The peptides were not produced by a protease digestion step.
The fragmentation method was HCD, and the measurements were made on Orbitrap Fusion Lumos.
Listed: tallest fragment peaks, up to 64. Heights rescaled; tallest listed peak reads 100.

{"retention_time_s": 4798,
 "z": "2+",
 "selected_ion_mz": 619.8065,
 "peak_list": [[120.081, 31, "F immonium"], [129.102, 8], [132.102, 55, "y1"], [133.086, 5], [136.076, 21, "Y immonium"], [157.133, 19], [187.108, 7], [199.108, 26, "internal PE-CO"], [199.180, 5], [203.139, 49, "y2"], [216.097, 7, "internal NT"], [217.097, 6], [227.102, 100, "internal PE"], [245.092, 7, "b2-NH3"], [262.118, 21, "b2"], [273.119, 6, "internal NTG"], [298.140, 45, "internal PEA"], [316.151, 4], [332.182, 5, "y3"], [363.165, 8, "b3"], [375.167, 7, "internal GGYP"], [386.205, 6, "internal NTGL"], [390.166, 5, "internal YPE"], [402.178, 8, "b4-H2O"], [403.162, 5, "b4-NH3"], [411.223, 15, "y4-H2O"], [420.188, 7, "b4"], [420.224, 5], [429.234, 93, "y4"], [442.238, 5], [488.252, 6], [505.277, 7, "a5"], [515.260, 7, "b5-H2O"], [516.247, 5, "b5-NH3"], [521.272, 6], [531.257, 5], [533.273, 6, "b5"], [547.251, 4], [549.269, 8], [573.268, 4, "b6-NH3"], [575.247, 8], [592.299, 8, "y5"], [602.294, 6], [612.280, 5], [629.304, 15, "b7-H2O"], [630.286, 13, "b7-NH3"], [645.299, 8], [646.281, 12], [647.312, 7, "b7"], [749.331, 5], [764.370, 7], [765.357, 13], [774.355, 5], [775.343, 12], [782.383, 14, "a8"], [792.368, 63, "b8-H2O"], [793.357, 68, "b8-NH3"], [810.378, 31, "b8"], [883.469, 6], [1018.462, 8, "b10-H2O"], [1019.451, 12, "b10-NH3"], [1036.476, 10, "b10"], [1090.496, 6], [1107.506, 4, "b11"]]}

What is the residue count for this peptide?
It contains 12 residues.

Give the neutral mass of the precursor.
Taking the proton mass 1.00728 off the m/z and then multiplying by 2 gives 1237.598 Da.

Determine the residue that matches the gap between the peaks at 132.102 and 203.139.
Subtraction gives 71.037, which matches the residue mass of alanine (A) (71.037).

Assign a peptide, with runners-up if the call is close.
{"FNTGLGGYPEAI": "99%"}

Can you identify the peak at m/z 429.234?
The ion observed at m/z 429.234 is y4. It represents the last 4 residues (PEAI), charge 1+.